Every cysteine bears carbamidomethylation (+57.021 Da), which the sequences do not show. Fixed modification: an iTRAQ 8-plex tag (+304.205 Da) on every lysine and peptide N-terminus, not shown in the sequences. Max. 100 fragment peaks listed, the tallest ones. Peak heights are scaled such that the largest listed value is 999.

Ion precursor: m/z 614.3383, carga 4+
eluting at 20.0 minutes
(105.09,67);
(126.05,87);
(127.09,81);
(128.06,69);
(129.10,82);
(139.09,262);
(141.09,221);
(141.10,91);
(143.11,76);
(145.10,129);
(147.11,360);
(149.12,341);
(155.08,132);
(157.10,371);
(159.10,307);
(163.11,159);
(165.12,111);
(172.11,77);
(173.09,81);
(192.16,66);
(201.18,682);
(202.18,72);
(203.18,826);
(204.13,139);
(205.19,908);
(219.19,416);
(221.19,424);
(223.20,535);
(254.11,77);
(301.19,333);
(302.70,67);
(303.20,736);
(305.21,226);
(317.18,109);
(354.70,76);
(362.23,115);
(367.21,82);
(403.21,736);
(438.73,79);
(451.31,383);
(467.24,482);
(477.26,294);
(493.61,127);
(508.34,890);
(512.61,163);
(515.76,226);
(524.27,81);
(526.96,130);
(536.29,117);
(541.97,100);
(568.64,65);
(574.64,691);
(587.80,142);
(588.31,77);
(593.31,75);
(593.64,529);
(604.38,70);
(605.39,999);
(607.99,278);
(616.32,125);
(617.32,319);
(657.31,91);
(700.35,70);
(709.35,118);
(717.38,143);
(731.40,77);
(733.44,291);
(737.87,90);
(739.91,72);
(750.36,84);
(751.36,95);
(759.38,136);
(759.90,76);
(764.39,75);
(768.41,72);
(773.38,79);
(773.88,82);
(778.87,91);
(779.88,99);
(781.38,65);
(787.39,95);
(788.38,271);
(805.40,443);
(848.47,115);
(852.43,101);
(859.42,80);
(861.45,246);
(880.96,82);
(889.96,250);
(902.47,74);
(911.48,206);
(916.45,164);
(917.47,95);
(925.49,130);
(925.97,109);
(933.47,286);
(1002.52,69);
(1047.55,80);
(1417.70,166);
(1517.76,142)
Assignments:
451.31  y1 +K
508.34  y2 +G
605.39  y3 +P
303.20  y3++
733.44  y5 +GA
848.47  y6 +D
526.96  y11+++
911.48  y14++ +GDA
607.99  y14+++
362.23  b1 +G
477.26  b2 +D
317.18  b3++ +R
805.40  b5 +GD
403.21  b5++
438.73  b6++ +A
933.47  b7 +G
467.24  b7++
739.91  b9++ +P(+15.99)K
493.61  b9+++
768.41  b10++ +G
512.61  b10+++
536.29  b11+++ +A
861.45  b12++ +D
574.64  b12+++
889.96  b13++ +G
593.64  b13+++
925.49  b14++ +A
617.32  b14+++
1002.52  b16++ +PG
902.47  y7-NH3
616.32  b3-NH3
787.39  b5-H2O
788.38  b5-NH3
859.42  b6-NH3
916.45  b7-NH3
731.40  b9-NH3++
759.90  b10-NH3++
852.43  b12-H2O++
880.96  b13-H2O++
127.09  int. PG-CO
155.08  int. PG
305.21  intact tag
Best candidate: GDRGDAGP(+15.99)KGADGAPGK (prob. 90%)
Elemental formula: C82[13C]21H172N31[15N]3O34; Calculated monoisotopic mass: 2453.3391 Da; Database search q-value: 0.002; Measured neutral mass: 2453.324 Da; Residues whose order the peaks leave open: G4-D5, P8-K9

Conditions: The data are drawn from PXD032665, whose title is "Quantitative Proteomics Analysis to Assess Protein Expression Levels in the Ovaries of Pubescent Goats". The sample was taken from Capra hircus. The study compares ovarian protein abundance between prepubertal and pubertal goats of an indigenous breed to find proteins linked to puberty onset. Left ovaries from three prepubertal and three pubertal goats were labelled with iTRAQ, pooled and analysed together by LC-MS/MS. Conditions of this sample: strain: Anhui white goat; material: ovary; itraq mix: prepubertal and pubertal ovaries. The proteins had been digested by trypsin. Source instrument: Q Exactive HF.